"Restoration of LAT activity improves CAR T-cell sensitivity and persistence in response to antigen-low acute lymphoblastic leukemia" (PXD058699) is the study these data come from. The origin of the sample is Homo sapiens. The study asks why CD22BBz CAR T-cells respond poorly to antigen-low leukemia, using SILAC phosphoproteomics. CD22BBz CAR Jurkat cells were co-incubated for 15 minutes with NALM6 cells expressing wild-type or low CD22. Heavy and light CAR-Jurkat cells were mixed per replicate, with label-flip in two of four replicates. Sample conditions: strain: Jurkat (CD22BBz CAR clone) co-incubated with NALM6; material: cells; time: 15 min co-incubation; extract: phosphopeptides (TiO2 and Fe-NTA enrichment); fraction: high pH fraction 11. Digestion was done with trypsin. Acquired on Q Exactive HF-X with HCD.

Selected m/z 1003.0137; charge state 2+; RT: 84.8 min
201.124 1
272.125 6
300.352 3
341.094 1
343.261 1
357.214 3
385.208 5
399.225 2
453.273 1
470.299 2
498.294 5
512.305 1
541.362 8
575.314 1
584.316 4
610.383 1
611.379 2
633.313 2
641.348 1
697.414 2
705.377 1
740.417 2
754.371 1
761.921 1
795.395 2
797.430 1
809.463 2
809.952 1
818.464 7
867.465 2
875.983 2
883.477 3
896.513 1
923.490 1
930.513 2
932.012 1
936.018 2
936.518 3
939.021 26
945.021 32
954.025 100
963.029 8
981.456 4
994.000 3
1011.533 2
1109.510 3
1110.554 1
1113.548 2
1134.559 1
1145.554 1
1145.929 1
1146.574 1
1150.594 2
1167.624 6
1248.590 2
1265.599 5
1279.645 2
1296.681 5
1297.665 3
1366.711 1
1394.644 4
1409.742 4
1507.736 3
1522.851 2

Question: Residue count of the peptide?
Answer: A total of 18 residues.

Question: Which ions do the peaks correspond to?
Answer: 272.125 [b3]; 343.261 [y2]; 357.214 [a4]; 385.208 [b4]; 399.225 [internal LEGV]; 470.299 [a5]; 498.294 [b5]; 541.362 [y4]; 584.316 [y11-H3PO4++]; 610.383 [y5-H3PO4]; 611.379 [b6]; 633.313 [y11++]; 697.414 [y6-H3PO4]; 705.377 [y13-H3PO4++]; 740.417 [b7]; 754.371 [y13++]; 761.921 [y14-H3PO4++]; 795.395 [y6]; 818.464 [y15-H3PO4++]; 867.465 [y15++]; 875.983 [y16-H3PO4++]; 883.477 [y8-H3PO4]; 896.513 [b9]; 954.025 [p-H3PO4++]; 981.456 [y8]; 994.000 [p-H2O++]; 1011.533 [y9-H3PO4]; 1109.510 [y9]; 1167.624 [y11-H3PO4]; 1248.590 [y11-NH3]; 1265.599 [y11]; 1279.645 [b13-H2O]; 1296.681 [y12-H3PO4]; 1297.665 [b13]; 1394.644 [y12]; 1409.742 [y13-H3PO4]; 1507.736 [y13]; 1522.851 [y14-H3PO4]

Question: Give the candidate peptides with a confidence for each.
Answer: GVDLLLEGVQGESS[+79.9663]PTR[+6.0201]R[+6.0201]
P(correct): 95%
Could also be: n/a

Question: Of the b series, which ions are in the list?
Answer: b3, b4, b5, b6, b7, b9 and b13.